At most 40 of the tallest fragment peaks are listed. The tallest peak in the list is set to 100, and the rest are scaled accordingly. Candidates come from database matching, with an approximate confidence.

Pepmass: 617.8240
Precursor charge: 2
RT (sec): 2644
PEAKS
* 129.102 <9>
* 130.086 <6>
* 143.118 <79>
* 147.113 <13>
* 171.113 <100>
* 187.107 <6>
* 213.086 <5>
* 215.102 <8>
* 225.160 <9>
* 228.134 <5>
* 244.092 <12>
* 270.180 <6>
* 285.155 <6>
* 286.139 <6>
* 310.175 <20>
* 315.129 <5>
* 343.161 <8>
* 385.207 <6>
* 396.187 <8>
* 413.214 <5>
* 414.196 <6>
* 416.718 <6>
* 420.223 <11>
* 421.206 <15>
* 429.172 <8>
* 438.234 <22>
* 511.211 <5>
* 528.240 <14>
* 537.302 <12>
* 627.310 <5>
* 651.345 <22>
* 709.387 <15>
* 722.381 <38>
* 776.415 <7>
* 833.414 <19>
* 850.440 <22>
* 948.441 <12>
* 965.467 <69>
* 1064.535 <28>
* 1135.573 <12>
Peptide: VAVDQANVQYK (prob. 0.99)
Modified residues: none
Formula: C54H87N15O18
Calculated monoisotopic mass: 1233.6354 Da
Mass error: -1.5 ppm
Bond coverage: 10 of 10
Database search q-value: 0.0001
Species: Marchantia polymorpha
Assigned peaks: 129.102 [y_1-H2O] | 130.086 [y_1-NH3] | 143.118 [a_2] | 147.113 [y_1] | 171.113 [b_2] | 187.107 [internal VD-CO] | 215.102 [internal VD] | 228.134 [internal VQ] | 244.092 [internal DQ] | 270.180 [b_3] | 285.155 [internal ANV] | 286.139 [internal AVD] | 310.175 [y_2] | 315.129 [internal DQA] | 343.161 [internal VDQ] | 385.207 [b_4] | 413.214 [internal QANV] | 414.196 [internal AVDQ] | 420.223 [y_3-H2O] | 421.206 [y_3-NH3] | 429.172 [internal DQAN] | 438.234 [y_3] | 537.302 [y_4] | 651.345 [y_5] | 722.381 [y_6] | 833.414 [y_7-NH3] | 850.440 [y_7] | 948.441 [y_8-NH3] | 965.467 [y_8] | 1064.535 [y_9] | 1135.573 [y_10]

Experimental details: Sample species: Marchantia polymorpha. Protein digestion was performed with trypsin. For these measurements the instrument was Orbitrap Exploris 480 and fragmentation was done by HCD.